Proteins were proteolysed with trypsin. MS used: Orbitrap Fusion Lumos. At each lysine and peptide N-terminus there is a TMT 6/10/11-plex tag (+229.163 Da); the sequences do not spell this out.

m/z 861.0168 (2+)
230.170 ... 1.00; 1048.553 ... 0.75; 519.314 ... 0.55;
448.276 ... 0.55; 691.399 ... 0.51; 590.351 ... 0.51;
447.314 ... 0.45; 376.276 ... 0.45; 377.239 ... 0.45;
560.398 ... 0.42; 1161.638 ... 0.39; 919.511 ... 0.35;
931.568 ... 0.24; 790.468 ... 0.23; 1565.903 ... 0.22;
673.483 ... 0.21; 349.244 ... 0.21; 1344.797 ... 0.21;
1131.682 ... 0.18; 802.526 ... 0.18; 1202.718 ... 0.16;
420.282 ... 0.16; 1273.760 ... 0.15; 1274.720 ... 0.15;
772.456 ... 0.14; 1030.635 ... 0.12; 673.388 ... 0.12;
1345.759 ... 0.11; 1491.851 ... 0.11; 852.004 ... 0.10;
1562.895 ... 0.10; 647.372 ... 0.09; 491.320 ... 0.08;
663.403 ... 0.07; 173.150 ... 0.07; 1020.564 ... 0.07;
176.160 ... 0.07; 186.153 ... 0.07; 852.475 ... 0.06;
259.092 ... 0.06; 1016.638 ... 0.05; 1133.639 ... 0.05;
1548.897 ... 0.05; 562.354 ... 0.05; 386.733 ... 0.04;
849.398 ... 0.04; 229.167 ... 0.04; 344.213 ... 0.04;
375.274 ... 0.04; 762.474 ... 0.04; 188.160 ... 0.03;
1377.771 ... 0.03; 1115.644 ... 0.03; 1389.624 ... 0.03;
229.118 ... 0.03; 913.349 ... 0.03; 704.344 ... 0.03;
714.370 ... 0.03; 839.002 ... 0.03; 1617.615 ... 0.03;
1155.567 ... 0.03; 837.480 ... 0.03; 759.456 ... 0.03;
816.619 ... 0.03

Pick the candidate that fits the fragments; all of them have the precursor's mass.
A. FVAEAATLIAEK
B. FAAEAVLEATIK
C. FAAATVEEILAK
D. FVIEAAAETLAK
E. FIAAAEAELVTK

It's C: FAAATVEEILAK. Match counts for b and y ions: 6 for A, 8 for B, 22 for C, 8 for D and 4 for E.

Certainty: very high, 99%
Identified fragments: 229.118 is internal VE, 230.170 is tag ion, 259.092 is internal EE, 349.244 is a1, 376.276 is y1, 377.239 is b1, 420.282 is a2, 447.314 is y2, 448.276 is b2, 491.320 is a3, 519.314 is b3, 560.398 is y3, 562.354 is a4, 590.351 is b4, 663.403 is a5, 673.388 is b5-H2O, 673.483 is y4, 691.399 is b5, 762.474 is a6, 772.456 is b6-H2O, 790.468 is b6, 802.526 is y5, 919.511 is b7, 931.568 is y6, 1020.564 is a8, 1030.635 is y7, 1048.553 is b8, 1131.682 is y8, 1133.639 is a9, 1161.638 is b9, 1202.718 is y9, 1273.760 is y10, 1274.720 is b10, 1344.797 is y11, 1345.759 is b11